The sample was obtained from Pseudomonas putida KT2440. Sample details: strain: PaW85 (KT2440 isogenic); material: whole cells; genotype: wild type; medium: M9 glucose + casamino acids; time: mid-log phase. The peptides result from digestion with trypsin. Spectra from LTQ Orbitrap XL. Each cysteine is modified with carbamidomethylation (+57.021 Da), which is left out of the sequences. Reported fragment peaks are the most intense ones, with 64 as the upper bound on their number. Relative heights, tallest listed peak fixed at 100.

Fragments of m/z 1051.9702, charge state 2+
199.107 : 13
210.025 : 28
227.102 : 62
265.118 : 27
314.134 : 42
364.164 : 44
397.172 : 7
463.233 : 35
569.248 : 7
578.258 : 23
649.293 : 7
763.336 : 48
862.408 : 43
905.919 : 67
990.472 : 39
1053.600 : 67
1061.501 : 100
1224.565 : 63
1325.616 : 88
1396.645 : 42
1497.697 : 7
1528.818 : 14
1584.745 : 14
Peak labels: 364.164 = y3; 463.233 = y4; 578.258 = y5; 649.293 = y6; 763.336 = y7; 862.408 = y8; 990.472 = y9; 1061.501 = y10; 1224.565 = y11; 1325.616 = y12; 1396.645 = y13; 1497.697 = y14; 1584.745 = y15; 905.919 = y17^2; 265.118 = a2; 199.107 = internal-PE-28; 227.102 = internal-PE; 314.134 = internal-PES
Shortlist:
  EYPESTATYAQVNADVGCK (prob. 0.99)
Modifications: only the fixed ones
Monoisotopic mass: 2101.9262 Da
Mass error: -0.2 ppm
Bond coverage: 14 of 18
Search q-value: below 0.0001
Neutral mass: 2101.926 Da